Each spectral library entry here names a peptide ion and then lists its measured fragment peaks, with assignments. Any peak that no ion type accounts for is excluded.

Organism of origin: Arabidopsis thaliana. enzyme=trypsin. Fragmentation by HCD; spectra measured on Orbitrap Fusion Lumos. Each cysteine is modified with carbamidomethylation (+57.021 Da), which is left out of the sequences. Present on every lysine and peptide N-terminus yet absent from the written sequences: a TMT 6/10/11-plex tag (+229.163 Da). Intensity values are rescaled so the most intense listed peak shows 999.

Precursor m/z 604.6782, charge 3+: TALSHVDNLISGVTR
110.071 (685) immonium H
158.092 (22) y1-NH3+
175.119 (122) y1+
197.103 (26) int. SH-CO
225.098 (27) int. SH
230.077 (28) int. DN
230.171 (42) whole tag
258.144 (23) int. ISG
259.140 (55) y2-NH3+
276.165 (29) y2+
329.146 (33) int. VDN
331.219 (17) b1+
343.161 (32) int. DNL
352.162 (38) int. HVD
361.214 (288) b5-H2O++
370.219 (707) b5++
402.255 (126) b2+
419.753 (136) b6++
432.257 (108) y4+
468.261 (22) b7-H2O++
477.267 (542) b7++
487.345 (24) a3+
501.278 (20) y5-H2O+
502.263 (30) y5-NH3+
515.340 (269) b3+
519.290 (499) y5+
525.282 (51) b8-H2O++
525.776 (52) b8-NH3++
534.289 (559) b8++
574.378 (43) a4+
581.831 (29) b9-H2O++
584.362 (251) b4-H2O+
590.831 (242) b9++
598.673 (26) p-H2O+++
599.006 (112) p-NH3+++
602.372 (999) b4+
615.350 (27) y6-NH3+
632.374 (591) y6+
647.377 (39) b10++
649.346 (25) y12++
710.388 (63) b12-H2O++
710.889 (86) b12-NH3++
711.436 (47) a5+
721.420 (41) b5-H2O+
739.431 (196) b5+
745.458 (216) y7+
838.497 (26) b6+
842.474 (35) y8-NH3+
859.501 (440) y8+
956.520 (39) y9-H2O+
957.505 (93) y9-NH3+
974.529 (837) y9+
1055.590 (25) y10-H2O+
1056.573 (44) y10-NH3+
1073.596 (309) y10+
Confidence: 0.99